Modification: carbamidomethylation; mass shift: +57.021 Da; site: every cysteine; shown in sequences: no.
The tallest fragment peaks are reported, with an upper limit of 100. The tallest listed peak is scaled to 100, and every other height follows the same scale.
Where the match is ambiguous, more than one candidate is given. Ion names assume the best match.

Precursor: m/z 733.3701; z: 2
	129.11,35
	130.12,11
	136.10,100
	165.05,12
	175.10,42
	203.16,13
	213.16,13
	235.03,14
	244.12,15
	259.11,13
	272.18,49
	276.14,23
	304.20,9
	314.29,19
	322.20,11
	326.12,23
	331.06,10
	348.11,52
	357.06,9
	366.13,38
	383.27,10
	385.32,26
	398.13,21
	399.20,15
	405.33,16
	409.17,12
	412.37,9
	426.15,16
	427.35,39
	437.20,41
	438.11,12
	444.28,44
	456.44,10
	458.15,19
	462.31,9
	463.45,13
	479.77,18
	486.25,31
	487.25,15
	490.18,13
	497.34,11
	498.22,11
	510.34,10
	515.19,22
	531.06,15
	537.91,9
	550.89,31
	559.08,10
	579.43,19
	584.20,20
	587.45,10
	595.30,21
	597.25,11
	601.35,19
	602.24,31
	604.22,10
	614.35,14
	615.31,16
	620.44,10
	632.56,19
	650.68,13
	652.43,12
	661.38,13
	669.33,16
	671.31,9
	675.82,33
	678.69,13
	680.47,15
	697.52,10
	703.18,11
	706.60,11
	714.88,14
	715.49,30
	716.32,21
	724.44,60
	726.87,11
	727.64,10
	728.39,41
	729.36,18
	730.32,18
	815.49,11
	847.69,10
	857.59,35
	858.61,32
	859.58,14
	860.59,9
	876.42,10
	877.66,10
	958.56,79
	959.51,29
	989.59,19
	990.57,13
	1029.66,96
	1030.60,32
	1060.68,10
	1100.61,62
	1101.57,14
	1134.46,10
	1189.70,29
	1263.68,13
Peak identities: 272.18 [y2+]; 385.32 [y3+]; 486.25 [y4+]; 614.35 [y5+]; 728.39 [y6+]; 857.59 [y7+]; 958.56 [y8+]; 479.77 [y8++]; 1029.66 [y9+]; 1100.61 [y10+]; 550.89 [y10++]; 1263.68 [y11+]; 632.56 [y11++]; 675.82 [y12++]; 203.16 [b2+]; 366.13 [b3+]; 437.20 [b4+]; 348.11 [b3-H2O+]; 490.18 [b5-H2O+]; 409.17 [a4+]; 175.10 [y1+ or a2+]; 724.44 [p-H2O++]; 136.10 [imm. Y]; 438.11 [b4+ M+1]; 729.36 [y6+ M+1]; 959.51 [y8+ M+1]; 1030.60 [y9+ M+1]; 1101.57 [y10+ M+1]
Top candidate: N[Deamidated]SYAATENKTLPR (high, 99%)
Chemical formula: C62H100N18O23 | Mass error: +3.3 ppm | Share of listed intensity explained: 48% | Neutral mass: 1464.726 Da

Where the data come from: Sample source (organism): Sus scrofa domesticus. Sample conditions: strain: Duroc; material: seminal plasma extracellular vesicles; method: nano-LC C18, Orbitrap Fusion Lumos, positive mode, data-dependent acquisition. Enzyme: trypsin. For these spectra the fragmentation method was HCD. Fragment m/z values are accurate only to about 0.5.